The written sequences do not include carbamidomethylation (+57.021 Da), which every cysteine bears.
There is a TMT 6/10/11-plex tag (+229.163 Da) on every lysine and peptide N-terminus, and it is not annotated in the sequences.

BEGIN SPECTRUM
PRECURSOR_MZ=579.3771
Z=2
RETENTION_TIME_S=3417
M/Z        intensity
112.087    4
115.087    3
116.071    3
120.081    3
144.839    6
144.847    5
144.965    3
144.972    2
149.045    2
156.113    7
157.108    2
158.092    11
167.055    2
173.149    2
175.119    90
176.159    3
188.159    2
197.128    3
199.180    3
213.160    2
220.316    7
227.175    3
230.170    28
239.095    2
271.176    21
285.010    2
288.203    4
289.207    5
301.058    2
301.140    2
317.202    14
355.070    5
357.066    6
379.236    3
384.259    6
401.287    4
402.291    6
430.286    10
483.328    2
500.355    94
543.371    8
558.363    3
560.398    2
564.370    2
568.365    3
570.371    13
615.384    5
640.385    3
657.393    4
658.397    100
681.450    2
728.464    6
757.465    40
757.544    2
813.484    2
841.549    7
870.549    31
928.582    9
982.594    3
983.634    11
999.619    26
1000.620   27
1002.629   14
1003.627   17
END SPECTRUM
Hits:
#1 SLLDVLLR	0.99
PTMs: only the fixed ones; Formula: C50[13C]4H97N12[15N]O14; Monoisotopic mass: 1156.7382 Da; Mass error: +1.2 ppm; Explained intensity: 74%; Bond coverage: 7 of 7; Source protein: AraC family transcriptional regulator (DQK91_16460, A0A6P1ZET1); Location: 148-155; Protein's organism: Oceanidesulfovibrio marinus; Stretches of unproven order: none
Ions assigned:
175.119: y1
288.203: y2
401.287: y3
500.355: y4
615.384: y5
728.464: y6
841.549: y7
317.202: b1
430.286: b2
543.371: b3
658.397: b4
757.465: b5
870.549: b6
983.634: b7
157.108: y1-H2O
158.092: y1-NH3
271.176: y2-NH3
384.259: y3-NH3
483.328: y4-NH3
640.385: b4-H2O
289.207: a1
402.291: a2
570.371: p-H2O++
199.180: int LL-CO
213.160: int VL
227.175: int LL
112.087: immonium R-NH3
230.170: cleaved tag

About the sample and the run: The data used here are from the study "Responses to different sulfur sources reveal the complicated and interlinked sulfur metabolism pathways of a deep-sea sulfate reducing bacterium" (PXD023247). Sample from Oceanidesulfovibrio marinus. Digestion was done with trypsin. The instrument was Q Exactive Plus, and the fragmentation method was HCD.